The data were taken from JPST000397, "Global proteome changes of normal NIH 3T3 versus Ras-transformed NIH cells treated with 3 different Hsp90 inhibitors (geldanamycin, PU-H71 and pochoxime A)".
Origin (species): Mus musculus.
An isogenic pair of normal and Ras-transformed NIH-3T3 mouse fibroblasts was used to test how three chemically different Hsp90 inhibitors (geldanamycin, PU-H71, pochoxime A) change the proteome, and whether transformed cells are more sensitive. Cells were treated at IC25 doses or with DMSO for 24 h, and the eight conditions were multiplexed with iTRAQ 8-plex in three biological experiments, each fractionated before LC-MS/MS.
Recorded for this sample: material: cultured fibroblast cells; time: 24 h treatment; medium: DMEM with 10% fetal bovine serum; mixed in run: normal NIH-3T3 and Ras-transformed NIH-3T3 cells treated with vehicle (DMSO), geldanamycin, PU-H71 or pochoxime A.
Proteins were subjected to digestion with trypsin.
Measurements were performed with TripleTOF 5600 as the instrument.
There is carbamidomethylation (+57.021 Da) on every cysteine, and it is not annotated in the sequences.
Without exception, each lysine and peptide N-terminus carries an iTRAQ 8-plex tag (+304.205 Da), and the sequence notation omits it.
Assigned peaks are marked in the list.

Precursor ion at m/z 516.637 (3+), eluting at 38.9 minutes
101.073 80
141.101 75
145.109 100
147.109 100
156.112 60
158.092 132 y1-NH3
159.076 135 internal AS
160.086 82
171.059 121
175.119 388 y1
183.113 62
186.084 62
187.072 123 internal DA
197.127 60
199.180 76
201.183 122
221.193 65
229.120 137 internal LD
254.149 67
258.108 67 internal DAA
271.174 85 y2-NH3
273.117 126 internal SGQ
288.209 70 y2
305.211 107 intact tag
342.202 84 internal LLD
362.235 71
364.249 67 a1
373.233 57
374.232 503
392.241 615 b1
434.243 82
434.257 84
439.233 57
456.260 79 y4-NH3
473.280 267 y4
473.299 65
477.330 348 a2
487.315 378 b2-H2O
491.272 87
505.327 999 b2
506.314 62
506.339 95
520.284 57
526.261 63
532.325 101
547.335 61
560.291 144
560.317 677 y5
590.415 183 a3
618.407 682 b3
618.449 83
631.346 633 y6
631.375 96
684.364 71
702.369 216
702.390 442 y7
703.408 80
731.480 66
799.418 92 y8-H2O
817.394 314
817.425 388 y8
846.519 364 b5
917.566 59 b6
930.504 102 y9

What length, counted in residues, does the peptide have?
12 residues long.

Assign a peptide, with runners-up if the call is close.
SLLLDAASGQLR - secure

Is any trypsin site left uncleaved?
There are none.

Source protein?
Putative phospholipase B-like 2 (Plbd2, Q3TCN2), residues 68 to 79.

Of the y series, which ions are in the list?
y1, y2, y4, y5, y6, y7, y8 and y9.

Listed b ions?
b1, b2, b3, b5 and b6.